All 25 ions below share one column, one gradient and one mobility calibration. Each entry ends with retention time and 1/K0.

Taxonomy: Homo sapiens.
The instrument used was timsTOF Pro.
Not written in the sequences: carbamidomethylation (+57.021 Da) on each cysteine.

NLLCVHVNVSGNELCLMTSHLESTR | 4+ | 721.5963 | 76.7 min | 1.007
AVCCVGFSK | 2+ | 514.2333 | 30.2 min | 0.846
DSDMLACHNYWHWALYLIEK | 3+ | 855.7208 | 95.0 min | 1.021
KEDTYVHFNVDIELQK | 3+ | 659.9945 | 58.8 min | 0.888
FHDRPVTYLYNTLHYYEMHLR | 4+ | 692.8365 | 75.1 min | 0.941
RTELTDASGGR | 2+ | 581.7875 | 13.1 min | 0.888
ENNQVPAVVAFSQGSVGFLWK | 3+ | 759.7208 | 97.4 min | 1.048
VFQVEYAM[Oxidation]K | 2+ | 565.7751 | 39.5 min | 0.900
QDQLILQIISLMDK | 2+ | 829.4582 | 107.8 min | 1.093
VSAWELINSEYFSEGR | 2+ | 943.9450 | 85.7 min | 1.138
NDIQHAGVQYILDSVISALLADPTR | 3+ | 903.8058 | 113.7 min | 1.024
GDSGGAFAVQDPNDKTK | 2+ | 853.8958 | 28.6 min | 1.177
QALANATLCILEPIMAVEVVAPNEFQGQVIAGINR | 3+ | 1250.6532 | 110.3 min | 1.229
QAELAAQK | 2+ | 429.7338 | 8.5 min | 0.772
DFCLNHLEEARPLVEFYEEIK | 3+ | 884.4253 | 91.0 min | 1.025
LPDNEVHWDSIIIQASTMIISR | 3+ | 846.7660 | 103.7 min | 0.999
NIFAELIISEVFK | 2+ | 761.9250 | 108.1 min | 1.079
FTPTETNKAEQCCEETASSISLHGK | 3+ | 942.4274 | 41.2 min | 1.115
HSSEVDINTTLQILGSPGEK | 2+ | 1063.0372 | 67.5 min | 1.209
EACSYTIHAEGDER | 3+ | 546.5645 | 26.5 min | 0.845
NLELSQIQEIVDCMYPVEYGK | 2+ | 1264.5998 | 102.9 min | 1.319
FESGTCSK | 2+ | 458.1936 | 0.4 min | 0.785
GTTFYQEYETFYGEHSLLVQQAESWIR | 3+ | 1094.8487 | 101.0 min | 1.107
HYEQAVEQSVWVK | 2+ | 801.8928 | 42.6 min | 1.061
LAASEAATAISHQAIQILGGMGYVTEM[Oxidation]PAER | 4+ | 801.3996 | 98.1 min | 1.078